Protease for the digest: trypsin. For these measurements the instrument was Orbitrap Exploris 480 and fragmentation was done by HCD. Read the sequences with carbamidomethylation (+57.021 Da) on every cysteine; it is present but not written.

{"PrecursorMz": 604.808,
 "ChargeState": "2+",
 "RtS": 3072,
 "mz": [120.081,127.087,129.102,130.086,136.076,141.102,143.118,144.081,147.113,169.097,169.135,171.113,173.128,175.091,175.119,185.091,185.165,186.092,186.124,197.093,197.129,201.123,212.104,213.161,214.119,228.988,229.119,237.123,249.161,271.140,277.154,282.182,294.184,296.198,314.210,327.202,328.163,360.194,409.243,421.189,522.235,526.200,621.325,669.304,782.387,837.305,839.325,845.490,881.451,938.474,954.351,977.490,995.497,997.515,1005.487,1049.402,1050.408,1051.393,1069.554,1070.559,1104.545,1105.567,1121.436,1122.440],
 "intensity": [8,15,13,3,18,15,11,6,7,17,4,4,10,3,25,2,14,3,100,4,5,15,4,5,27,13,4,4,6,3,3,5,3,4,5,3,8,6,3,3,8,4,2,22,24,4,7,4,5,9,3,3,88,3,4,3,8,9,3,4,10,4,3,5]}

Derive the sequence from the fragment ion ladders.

Given a precursor m/z of 604.808 and a charge of 2+, the neutral mass equals 1207.601 Da.

y series, reading in from the C-terminus, initial value water plus a proton (19.018):
y1 175.119: +156.101 = R
y3 421.189: +246.070 = possibly D + M
y4 522.235: +101.046 = T
y5 669.304: +147.069 = F
y6 782.387: +113.083 = L/I
y7 881.451: +99.064 = V
y8 938.474: +57.023 = G
y9 995.497: +57.023 = G
MH+ minus the last y ion: 213.11 = possibly G + R, or N + V

b series, reading in from the N-terminus, initial value a proton (1.007):
b2 214.119: +213.112 = possibly G + R, or N + V
b3 271.140: +57.021 = G
b4 328.163: +57.023 = G

Sequence with mass gaps: [213.112 Da]GGVLFT[246.070 Da]R. L is written for L/I.

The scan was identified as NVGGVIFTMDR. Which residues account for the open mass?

Gap 213.112 -> NV (213.111)
Gap 246.070 -> MD (246.067)
Total: 1207.602 Da calculated, 1207.601 Da from the precursor.

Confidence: 99%
What each peak is: a2 (186.124), y9 (995.497), b2 (214.119), y1 (175.119), y6 (782.387), y5 (669.304), int VI-CO (185.165), y8 (938.474), Imm-F (120.081), y4 (522.235), b4 (328.163), y7 (881.451), int VI (213.161), b2-NH3 (197.093), y9-H2O (977.490), b3 (271.140), y3 (421.189), int GGVI (327.202)